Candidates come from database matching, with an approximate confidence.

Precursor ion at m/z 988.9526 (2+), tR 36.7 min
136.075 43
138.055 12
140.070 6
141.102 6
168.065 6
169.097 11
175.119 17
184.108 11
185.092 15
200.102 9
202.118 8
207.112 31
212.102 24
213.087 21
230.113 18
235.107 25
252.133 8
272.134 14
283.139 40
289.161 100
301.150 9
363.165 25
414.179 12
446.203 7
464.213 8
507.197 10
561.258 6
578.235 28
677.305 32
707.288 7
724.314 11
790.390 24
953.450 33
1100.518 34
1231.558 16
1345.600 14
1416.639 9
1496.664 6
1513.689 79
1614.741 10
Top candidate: YAQTPANMFYIVACDNR (confidence 99%)
PTMs: none | Matched intensity: 89% | Bonds covered: 14 of 16 | Protein match: Non-secretory ribonuclease (RNASE2, P10153) | Residues: 125-141 | Organism: Homo sapiens | Order taken from the database: Y1-A2, C14-D15
Fragment ions:
imm(Y)	136.075
int(PA-28)	141.102
int(PA)	169.097
y(1)	175.119
int(AQ)	200.102
int(QT-28)	202.118
a(2)	207.112
int(QT-18)	212.102
int(QT)	230.113
b(2)	235.107
y(2)-17	272.134
int(PAN)	283.139
y(2)	289.161
int(AQT)	301.150
b(3)	363.165
int(PANM)	414.179
b(4)-18	446.203
b(4)	464.213
y(4)	507.197
y(5)	578.235
y(6)	677.305
int(PANMFY)	724.314
y(7)	790.390
y(8)	953.450
y(9)	1100.518
y(10)	1231.558
y(11)	1345.600
y(12)	1416.639
y(13)-17	1496.664
y(13)	1513.689
y(14)	1614.741

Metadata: The sample was taken from Homo sapiens. Protein digestion was performed with trypsin. Measured on Q Exactive (HCD).